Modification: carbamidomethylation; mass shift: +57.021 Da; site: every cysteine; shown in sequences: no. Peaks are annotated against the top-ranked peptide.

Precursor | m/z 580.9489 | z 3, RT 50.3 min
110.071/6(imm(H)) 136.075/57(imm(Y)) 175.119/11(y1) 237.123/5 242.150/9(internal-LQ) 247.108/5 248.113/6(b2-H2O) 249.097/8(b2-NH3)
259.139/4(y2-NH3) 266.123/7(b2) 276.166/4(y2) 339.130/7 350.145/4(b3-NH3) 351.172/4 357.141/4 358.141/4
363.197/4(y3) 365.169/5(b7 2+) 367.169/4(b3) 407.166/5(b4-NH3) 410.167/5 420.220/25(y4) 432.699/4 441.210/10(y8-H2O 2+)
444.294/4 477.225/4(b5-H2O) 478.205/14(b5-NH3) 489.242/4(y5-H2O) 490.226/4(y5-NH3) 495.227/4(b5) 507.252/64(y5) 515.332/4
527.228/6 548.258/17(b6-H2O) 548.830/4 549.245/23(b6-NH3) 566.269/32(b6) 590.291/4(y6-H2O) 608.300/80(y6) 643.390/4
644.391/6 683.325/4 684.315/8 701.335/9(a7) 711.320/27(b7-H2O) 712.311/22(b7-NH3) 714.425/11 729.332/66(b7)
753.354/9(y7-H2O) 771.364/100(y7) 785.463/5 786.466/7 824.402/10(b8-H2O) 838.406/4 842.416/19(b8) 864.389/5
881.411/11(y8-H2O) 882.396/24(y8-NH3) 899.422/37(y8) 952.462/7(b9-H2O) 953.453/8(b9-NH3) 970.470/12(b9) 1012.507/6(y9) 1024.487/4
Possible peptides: {"QHTGAAYLQYTSGSTR": "confident"}
PTMs: none
Elemental formula: C74H113N23O26
Calculated mass: 1739.8227 Da
Precursor error: +1.2 ppm
Share of listed intensity explained: 87%
Cleavages seen: 13 of 15
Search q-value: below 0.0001
Observed mass: 1739.825 Da
Residues the ladder does not order: Q1-H2, G4-A5

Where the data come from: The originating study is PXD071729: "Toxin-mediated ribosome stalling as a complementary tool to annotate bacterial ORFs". The biological material was derived from Mycobacterium tuberculosis H37Rv. Proteins were subjected to digestion with trypsin. Acquisition instrument: Orbitrap Eclipse.